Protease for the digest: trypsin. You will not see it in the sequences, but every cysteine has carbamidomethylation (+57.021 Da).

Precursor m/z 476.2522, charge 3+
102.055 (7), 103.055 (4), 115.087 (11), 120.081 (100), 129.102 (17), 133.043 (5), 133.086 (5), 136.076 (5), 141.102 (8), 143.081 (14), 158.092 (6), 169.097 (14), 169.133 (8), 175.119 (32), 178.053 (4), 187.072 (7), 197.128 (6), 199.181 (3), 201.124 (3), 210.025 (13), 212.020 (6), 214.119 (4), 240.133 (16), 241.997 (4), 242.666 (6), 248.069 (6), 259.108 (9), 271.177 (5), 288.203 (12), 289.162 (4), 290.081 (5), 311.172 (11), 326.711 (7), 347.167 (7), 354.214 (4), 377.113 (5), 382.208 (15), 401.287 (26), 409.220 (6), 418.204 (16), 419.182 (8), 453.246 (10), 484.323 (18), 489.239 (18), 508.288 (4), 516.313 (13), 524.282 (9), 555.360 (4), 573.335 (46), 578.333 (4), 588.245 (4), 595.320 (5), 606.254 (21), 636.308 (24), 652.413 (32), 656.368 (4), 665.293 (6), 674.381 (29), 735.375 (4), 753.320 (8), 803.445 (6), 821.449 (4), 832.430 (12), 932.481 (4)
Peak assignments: 115.087 (a2), 120.081 (immonium F), 141.102 (internal AP-28), 143.081 (b2), 158.092 (y1-17), 169.097 (internal AP), 169.133 (internal PV-28), 175.119 (y1), 197.128 (internal PV), 214.119 (b3), 240.133 (internal AAP), 311.172 (b4), 347.167 (y3), 354.214 (a5), 382.208 (b5), 418.204 (y4), 453.246 (b6), 489.239 (y5), 524.282 (b7), 595.320 (b8), 636.308 (y6), 735.375 (y7), 832.430 (y8)
Putative peptide: AAAPAAAAPVFAAGDR
Probability: 0.99
Other contenders: none in contention
Mods: none; Chemical formula: C63H99N19O19; Monoisotopic mass: 1425.7365 Da; Bond coverage: 13 of 15; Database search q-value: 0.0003; Observed mass: 1425.735 Da
Looks chimeric with: KTSCEFTGDILR/3 at m/z 476.24, with 288.203 (y2), 401.287 (y3), 516.313 (y4), 573.335 (y5), 606.254 (b5), 674.381 (y6), 753.320 (b6), 821.449 (y7)